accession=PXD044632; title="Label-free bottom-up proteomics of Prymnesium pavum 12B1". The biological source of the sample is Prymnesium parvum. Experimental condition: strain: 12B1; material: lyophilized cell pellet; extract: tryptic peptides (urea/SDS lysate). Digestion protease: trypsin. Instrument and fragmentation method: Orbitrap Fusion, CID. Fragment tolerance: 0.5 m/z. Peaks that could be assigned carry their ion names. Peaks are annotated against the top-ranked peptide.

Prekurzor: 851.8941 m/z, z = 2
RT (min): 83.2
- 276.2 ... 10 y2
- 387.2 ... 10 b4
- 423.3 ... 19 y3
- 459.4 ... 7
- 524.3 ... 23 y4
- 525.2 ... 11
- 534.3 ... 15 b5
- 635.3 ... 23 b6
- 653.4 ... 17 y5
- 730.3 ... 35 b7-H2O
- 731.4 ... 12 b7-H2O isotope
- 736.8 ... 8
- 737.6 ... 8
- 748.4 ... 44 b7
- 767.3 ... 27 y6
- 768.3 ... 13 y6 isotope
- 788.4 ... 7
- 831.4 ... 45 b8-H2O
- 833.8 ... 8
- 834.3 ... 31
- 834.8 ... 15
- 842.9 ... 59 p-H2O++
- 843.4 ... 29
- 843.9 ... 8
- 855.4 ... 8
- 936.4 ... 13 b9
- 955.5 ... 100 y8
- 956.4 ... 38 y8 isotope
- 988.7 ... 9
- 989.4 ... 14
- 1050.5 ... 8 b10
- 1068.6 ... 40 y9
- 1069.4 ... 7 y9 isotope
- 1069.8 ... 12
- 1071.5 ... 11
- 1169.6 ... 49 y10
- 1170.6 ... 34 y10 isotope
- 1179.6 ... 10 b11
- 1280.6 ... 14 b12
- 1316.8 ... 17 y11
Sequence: GEEAFTLTSNETFTR (high)
Mods: none; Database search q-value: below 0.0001; Protein match: Uncharacterized protein (AB1Y20_023525, A0AB34JE04); Location: 163-177; Species: Prymnesium parvum; Neutral mass: 1701.774 Da; Order taken from the database: G1-A4, T8-S9, T14-R15